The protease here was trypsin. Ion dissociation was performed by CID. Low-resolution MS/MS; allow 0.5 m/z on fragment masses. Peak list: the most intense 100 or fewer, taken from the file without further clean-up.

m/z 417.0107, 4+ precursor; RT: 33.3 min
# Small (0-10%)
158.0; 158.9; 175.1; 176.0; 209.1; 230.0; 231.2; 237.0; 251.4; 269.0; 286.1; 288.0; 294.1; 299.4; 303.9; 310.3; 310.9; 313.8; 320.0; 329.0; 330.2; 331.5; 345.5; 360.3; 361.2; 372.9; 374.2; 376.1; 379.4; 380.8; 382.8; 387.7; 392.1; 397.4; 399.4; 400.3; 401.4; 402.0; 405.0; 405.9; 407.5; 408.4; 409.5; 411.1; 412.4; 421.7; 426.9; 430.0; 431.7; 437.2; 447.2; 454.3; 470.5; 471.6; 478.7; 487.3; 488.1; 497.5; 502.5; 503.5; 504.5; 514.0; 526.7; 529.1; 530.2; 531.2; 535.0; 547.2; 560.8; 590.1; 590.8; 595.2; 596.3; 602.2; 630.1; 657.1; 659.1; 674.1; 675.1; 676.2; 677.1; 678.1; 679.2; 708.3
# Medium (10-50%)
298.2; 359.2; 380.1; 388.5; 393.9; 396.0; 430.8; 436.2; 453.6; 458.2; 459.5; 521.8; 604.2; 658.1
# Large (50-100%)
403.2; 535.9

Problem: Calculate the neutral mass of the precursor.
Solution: By the relation M = (m/z − 1.00728) × 4, M is 1664.014 Da.

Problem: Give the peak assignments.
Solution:
y1 +R 175.1
y2 +I 288.0
y3 +A 359.2
y4 +V 458.2
y5^2+ +H 298.2
y7^2+ +PL 403.2
y8^2+ +T 453.6
b3^2+ +[+229.1629]-K[+229.1629]GD 380.1
b4^2+ +T 430.8
b6^2+ +PL 535.9
b7^2+ +H 604.2
b8^3+ +V 436.2
y5 or b7-18^2+ 595.2
y3 13C 360.3

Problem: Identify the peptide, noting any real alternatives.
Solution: [+229.1629]-K[+229.1629]GDTPLHVAIR (confident, 99%)

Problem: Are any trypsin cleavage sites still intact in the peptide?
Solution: No cut occurred after K1, so the count is 1.

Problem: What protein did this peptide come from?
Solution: Kinase D-interacting substrate of 220 kDa (Kidins220, E9Q9B7), residues 367 to 377 (shared; other genes: 1).